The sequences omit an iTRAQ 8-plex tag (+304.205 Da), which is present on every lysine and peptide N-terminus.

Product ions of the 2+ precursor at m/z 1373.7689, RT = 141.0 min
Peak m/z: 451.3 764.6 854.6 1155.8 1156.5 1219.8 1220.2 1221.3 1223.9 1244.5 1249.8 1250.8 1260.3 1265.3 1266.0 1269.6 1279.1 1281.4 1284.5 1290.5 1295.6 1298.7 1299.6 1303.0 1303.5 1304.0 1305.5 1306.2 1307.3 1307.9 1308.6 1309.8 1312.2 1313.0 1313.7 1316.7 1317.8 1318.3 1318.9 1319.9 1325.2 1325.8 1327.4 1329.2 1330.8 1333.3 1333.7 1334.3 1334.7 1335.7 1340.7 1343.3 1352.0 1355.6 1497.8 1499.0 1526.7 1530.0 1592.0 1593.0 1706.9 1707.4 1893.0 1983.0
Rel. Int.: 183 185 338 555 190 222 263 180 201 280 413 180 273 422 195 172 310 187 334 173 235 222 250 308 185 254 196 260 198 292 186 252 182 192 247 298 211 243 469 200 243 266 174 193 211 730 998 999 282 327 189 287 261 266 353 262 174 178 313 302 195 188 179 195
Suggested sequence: VISHIWDNNNPFQITLVK
Assignment confidence: fairly confident, 90%
Chemical formula: C113[13C]14H200N32[15N]2O33
Theoretical neutral mass: 2745.5427 Da
Mass error: -7.1 ppm
Intensity explained: 20%
Cleavages seen: 6 of 17
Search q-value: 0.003
Protein: Phosphatidylinositol 4,5-bisphosphate 3-kinase catalytic subunit beta isoform (Pik3cb, Q8BTI9)
Protein positions: 316-333
Precursor neutral mass: 2745.523 Da
Residues whose order the peaks leave open: V1-I5, P11-I14, T15-V17
Labelled peaks:
451.3 y1
764.6 y4
1249.8 y8
1592.0 y11
1706.9 y12
1893.0 y13
854.6 b5
1155.8 b7
1497.8 b10
1983.0 b14
1250.8 y8 M+1
1499.0 b10 M+1
1593.0 y11 M+1

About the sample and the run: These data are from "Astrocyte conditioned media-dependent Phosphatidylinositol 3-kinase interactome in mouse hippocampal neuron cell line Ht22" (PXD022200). The sample was obtained from Mus musculus. The study asks which proteins bind neuronal PI3K in response to astrocyte-secreted signals. Digestion: trypsin. Peptides were fragmented with CID and the spectra were recorded on Orbitrap Fusion. The fragment scans are low resolution (about ±0.5 m/z).